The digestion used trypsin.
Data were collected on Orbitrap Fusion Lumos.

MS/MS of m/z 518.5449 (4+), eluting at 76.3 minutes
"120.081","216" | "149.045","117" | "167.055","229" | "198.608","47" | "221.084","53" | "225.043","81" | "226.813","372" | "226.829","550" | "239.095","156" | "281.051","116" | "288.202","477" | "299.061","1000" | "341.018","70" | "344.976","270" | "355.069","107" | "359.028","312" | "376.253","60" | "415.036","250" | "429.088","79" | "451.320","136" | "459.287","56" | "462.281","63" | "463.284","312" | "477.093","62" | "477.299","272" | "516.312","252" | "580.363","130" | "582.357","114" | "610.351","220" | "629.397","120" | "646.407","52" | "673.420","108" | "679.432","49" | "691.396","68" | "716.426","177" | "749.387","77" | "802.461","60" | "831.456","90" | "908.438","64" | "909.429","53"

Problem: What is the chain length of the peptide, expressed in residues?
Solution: Residues: 13.

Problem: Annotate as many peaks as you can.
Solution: imm(F) = 120.081 | b1 = 376.253 | y1 = 451.320 | b2-H2O = 459.287 | b2 = 477.299 | y2 = 580.363 | b4 = 673.420 | y3 = 679.432 | b5 = 802.461

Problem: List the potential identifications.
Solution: [TMTpro]-ATPVELDFSQVEK[TMTpro] - 99%
Likely also present: [TMTpro]-TGFNDSLLDIR, 3+, precursor 518.95. Ions: y2 = 288.202 | b2 = 463.284 | y4 = 516.312 | b3 = 610.351 | y5 = 629.397 | y6 = 716.426 | y7 = 831.456